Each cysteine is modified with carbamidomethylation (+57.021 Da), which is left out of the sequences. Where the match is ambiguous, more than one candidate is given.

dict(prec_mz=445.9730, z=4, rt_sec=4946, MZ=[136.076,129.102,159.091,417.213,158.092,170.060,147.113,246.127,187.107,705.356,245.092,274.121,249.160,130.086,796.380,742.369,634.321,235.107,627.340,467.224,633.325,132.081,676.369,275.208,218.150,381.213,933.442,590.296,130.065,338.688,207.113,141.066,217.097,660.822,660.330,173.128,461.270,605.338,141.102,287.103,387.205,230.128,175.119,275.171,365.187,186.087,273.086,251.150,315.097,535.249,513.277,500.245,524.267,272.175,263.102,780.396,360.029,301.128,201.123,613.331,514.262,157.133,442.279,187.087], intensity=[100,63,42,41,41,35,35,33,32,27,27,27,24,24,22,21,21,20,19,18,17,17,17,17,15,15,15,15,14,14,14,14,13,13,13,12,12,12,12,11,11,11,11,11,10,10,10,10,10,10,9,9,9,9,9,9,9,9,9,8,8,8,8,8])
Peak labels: 147.113: y1 +K, 275.208: y2 +K, 461.270: y4 +GE, 633.325: y6 +GD, 796.380: y7 +Y, 933.442: y8 +H, 467.224: y8^2+, 387.205: y10^3+ +LI, 660.330: y11^2+ +C, 186.087: b2 +NA, 129.102: y1-18, 130.086: y1-17, 158.092: a2, 524.267: internal-CLIH, 136.076: Imm-Y
Proposed sequence: NAYICLIHYGDGEKK [almost certain, 99%]
PTMs: only the fixed ones | Elemental formula: C79H121N21O24S | Mass error: +0.8 ppm | Intensity explained: 34% | Residues the ladder does not order: N1-A2, Y3-I4, G10-D11, G12-E13

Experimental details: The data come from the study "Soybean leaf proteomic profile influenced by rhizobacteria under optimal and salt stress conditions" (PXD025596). This one is from Glycine max. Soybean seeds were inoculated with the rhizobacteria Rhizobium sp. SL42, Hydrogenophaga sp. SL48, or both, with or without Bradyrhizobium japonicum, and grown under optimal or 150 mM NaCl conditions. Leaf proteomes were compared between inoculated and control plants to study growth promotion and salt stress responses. Sample conditions: material: leaf; setting: growth chamber, vermiculite; time: 28 days after planting. Proteins were proteolysed with trypsin. Mass spectrometer used: Q Exactive HF.